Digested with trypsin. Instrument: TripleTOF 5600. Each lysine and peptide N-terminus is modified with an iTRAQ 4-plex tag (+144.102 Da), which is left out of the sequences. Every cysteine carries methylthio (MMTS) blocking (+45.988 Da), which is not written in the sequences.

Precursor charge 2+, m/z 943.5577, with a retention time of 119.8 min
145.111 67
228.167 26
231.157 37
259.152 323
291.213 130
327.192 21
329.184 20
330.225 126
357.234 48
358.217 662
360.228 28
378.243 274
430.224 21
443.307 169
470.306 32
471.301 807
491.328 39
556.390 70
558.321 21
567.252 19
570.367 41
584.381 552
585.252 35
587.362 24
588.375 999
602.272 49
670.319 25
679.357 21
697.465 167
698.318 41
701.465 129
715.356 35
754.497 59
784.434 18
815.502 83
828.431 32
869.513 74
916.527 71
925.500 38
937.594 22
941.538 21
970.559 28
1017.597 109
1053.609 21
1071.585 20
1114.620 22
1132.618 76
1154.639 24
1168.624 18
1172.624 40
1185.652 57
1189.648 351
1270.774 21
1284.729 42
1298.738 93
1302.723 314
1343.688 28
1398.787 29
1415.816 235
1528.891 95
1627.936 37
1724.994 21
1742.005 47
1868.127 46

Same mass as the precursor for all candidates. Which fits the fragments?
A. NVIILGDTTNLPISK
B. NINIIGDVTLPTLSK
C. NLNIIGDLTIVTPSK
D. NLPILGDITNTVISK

Option A: NVIILGDTTNLPISK.

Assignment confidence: very strong
Fragment ions:
588.375	y4
471.301	b3
358.217	b2
584.381	b4
1189.648	y10
259.152	b1
1302.723	y11
378.243	y2
1415.816	y12
443.307	a3
697.465	b5
291.213	y1
701.465	y5
330.225	a2
1017.597	y8
1528.891	y13
1298.738	b11
815.502	y6
1132.618	y9
869.513	b7
556.390	a4
754.497	b6
1185.652	b10
1284.729	y11-H2O
570.367	y4-H2O
1172.624	y10-NH3
491.328	y3
231.157	a1
1627.936	y14
1398.787	y12-NH3
360.228	y2-H2O
970.559	b8
1114.620	y9-H2O
430.224	int(TTNL)
1053.609	b9-H2O
1168.624	b10-NH3